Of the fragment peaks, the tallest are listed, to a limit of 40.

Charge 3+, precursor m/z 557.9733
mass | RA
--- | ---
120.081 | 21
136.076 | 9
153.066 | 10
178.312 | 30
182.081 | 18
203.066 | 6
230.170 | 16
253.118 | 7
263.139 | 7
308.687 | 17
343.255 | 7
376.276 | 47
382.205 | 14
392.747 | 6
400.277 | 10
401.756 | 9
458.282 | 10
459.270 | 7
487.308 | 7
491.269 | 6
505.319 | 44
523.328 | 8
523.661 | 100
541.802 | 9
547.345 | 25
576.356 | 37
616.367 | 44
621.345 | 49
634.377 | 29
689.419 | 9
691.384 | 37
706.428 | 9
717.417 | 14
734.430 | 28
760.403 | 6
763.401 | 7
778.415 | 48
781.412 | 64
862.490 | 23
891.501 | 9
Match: (tmt)-IGFSM(ox)ISDAEK(tmt) [high, 99%]
Modified residues: a TMT 6/10/11-plex tag on the N-terminus, oxidation on M5 and a TMT 6/10/11-plex tag on K11
Formula: C68[13C]8H124N14[15N]2O23S
Share of listed intensity explained: 55%
Neutral mass: 1670.898 Da
Fragment matches:
  376.276 y1
  505.319 y2
  576.356 y3
  691.384 y4
  778.415 y5
  891.501 y6
  343.255 b1
  400.277 b2
  547.345 b3
  634.377 b4
  781.412 b5
  487.308 y2-H2O
  760.403 y5-H2O
  616.367 b4-H2O
  717.417 b5-CH4SO
  763.401 b5-H2O
  203.066 int(SD)
  120.081 imm(F)
  230.170 whole tag

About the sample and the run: Sample species: Arabidopsis thaliana. The study asks how the phytochromobilin synthase gene HY2 takes part in the salt stress response of Arabidopsis. Seedlings of wild type (Col-4) and the hy2 mutant were treated with 200 mM NaCl or water (mock) for 5 h. Proteins were compared by TMT6-labelled quantitative proteomics with peptide pre-fractionation. Recorded for this sample: strain: Col-4; material: seedlings; genotype: wild type; medium: half-strength Murashige and Skoog, 1% sucrose, agar; fraction: 5. Protein cleavage by trypsin. Instrument: Orbitrap Fusion Lumos; fragmentation: HCD.